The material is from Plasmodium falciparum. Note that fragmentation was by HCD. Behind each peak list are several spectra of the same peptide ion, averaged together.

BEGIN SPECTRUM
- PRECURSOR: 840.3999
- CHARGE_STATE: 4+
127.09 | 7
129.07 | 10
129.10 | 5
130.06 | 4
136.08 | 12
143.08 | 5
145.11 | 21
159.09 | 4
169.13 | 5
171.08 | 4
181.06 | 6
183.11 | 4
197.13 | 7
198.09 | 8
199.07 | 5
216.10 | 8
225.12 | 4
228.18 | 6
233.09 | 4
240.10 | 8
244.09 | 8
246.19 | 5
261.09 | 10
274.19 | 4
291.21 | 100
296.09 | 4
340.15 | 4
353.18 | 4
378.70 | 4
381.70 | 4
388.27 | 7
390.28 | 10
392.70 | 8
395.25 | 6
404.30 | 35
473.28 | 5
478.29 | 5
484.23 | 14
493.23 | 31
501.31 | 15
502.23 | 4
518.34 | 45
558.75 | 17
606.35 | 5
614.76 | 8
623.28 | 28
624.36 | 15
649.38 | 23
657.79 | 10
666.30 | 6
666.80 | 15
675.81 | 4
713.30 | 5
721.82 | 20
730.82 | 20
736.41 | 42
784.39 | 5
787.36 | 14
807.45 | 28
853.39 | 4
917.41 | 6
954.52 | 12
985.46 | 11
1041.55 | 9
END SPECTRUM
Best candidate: (+144.10)-IHTQC(+57.02)SNMESQLMEQLDQSFASMNIK(+144.10) (confidence 99%)
Mods: an iTRAQ 4-plex tag on the N-terminus, carbamidomethylation on C5 and an iTRAQ 4-plex tag on K26; Chemical formula: C134[13C]6H228N38[15N]2O47S4; Order not shown by the fragments: I1-H2, T3-Q4, S6-N7, M13-E14, Q15-Q18
Labelled peaks: 291.21 [y1], 404.30 [y2], 518.34 [y3], 649.38 [y4], 736.41 [y5], 807.45 [y6], 954.52 [y7], 1041.55 [y8], 395.25 [b2], 624.36 [b4], 784.39 [b5], 392.70 [b5(2+)], 985.46 [b7], 493.23 [b7(2+)], 558.75 [b8(2+)], 623.28 [b9(2+)], 666.80 [b10(2+)], 730.82 [b11(2+)], 787.36 [b12(2+)], 917.41 [b14(2+)], 274.19 [y1-NH3], 501.31 [y3-NH3], 478.29 [b3-H2O], 606.35 [b4-H2O], 484.23 [b7-H2O(2+)], 614.76 [b9-NH3(2+)], 657.79 [b10-H2O(2+)], 721.82 [b11-H2O(2+)], 198.09 [SQ-H2O internal], 216.10 [SQ internal], 233.09 [ME-CO internal], 244.09 [DQ internal], 261.09 [ME internal], 502.23 [QLME internal], 145.11 [whole tag]